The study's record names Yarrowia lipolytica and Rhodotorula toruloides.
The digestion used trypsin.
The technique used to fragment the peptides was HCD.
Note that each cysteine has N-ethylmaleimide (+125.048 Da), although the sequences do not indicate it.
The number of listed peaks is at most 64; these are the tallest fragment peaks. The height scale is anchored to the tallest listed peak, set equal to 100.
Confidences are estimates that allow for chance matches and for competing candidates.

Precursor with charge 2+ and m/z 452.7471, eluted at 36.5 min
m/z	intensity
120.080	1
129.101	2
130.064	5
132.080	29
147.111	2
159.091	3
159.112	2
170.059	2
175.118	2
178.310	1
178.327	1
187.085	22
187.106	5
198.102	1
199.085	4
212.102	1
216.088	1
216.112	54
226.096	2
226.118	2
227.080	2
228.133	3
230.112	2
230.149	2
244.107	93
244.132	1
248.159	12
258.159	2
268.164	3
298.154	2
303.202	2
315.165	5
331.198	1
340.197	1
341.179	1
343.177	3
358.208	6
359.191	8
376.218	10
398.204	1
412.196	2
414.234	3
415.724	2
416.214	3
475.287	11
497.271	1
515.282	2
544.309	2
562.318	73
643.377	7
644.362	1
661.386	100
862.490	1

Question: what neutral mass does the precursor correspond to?
The calculation (m/z − 1.00728) × 2 returns 903.480 Da.

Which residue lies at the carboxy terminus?
K = lysine.

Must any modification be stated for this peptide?
No, none.

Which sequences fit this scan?
1. GWVSVQTK, probability 99%

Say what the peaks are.
y6	661.386
b2	244.107
y5	562.318
a2	216.112
y2	248.159
y4	475.287
y3	376.218
y3-NH3	359.191
y6-H2O	643.377
y3-H2O	358.208
int SVQ	315.165
int VS	187.106
b3	343.177
int VSVQ	414.234
int SVQT	416.214
int VQ	228.133
immonium W	159.091
y1	147.111
b2-H2O	226.096
y5-H2O	544.309
y7-NH3 2+	415.724
int QT	230.112
y1-H2O	129.101
y2-H2O	230.149
b4-H2O	412.196
int VS-CO	159.112
int QT-H2O	212.102
y6-NH3	644.362
y6 2+	331.198

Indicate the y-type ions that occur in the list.
y1, y2, y3, y4, y5 and y6.